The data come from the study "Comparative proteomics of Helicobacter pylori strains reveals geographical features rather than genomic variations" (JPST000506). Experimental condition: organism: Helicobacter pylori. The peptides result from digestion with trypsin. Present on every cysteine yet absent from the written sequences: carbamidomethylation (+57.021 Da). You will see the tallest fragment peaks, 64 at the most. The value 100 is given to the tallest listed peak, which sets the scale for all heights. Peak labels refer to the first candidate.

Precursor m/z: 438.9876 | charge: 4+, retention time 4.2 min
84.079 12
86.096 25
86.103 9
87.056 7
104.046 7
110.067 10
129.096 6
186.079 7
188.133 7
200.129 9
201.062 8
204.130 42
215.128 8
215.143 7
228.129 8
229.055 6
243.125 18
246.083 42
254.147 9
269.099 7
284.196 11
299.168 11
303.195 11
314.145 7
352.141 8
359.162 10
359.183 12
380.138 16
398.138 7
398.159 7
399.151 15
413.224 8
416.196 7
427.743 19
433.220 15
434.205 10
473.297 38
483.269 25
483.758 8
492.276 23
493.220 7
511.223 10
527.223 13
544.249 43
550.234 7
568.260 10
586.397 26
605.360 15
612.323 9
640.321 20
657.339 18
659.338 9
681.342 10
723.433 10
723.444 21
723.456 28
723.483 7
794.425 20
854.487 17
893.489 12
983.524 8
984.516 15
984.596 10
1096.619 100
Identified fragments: 86.10 = Imm-L/I, 87.06 = Imm-N, 204.13 = y2, 284.20 = internal LGL, 416.20 = b4, 427.74 = y8 2+, 483.27 = y9-H2O 2+, 483.76 = y9-NH3 2+, 492.28 = y9 2+, 527.22 = b5-NH3, 544.25 = b5, 586.40 = y6, 605.36 = y11 2+, 640.32 = b6-NH3, 657.34 = b6, 723.46 = y7, 854.49 = y8, 983.52 = y9, 1096.62 = y10
Suggested sequence: MNIGQILEMHLGLVGK - very high, 99%
Elemental formula: C77H133N21O21S2 | Share of listed intensity explained: 47% | Bonds covered: 8 of 15 | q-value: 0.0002